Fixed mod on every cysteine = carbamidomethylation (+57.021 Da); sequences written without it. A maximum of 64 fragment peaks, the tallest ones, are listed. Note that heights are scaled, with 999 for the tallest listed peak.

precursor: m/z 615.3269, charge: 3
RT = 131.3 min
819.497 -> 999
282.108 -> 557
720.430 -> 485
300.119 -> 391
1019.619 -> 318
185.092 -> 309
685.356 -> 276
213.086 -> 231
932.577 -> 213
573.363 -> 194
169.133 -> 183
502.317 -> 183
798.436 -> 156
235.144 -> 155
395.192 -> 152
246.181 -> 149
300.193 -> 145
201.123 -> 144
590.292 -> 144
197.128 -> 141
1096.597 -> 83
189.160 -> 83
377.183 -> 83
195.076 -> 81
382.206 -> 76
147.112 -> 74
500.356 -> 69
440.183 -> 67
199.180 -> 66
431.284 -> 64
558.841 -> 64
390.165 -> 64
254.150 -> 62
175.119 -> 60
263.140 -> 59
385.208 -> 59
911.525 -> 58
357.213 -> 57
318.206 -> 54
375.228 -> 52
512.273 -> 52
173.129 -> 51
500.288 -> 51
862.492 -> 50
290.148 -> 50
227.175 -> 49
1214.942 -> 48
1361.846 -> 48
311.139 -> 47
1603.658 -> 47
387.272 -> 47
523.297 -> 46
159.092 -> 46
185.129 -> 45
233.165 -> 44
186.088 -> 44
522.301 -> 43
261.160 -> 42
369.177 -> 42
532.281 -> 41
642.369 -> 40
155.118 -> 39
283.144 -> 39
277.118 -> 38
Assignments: y(1) +K at 147.112, y(2) +V at 246.181, y(3) +E at 375.228, y(4) +F at 522.301, y(5) +Y at 685.356, y(6) +I at 798.436, y(7) +L at 911.525, y(9) +GQ at 1096.597, b(2) +VY at 263.140, y(3)-H2O at 357.213, a(2) at 235.144
Candidates:
#1 VYTGMPVGQLIYFEVK (90%)
Modifications: none
Chemical formula: C88H134N18O23S
Mass error: -0.1 ppm
Matched intensity: 15%
Cleavages seen: 9 of 15
Precursor neutral mass: 1842.959 Da
Order not shown by the fragments: V1-Y2, T3-V7, G8-Q9

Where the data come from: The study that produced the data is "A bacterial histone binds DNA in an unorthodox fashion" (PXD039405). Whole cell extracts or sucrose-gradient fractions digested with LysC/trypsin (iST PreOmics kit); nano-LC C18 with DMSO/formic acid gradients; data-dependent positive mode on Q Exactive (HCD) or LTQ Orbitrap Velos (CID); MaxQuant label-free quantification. The sample: organism: Bdellovibrio bacteriovorus; material: cells; extract: whole cell extract; method: Q Exactive, HCD, 120 min gradient. The protease used was trypsin. Peptide fragmentation: HCD.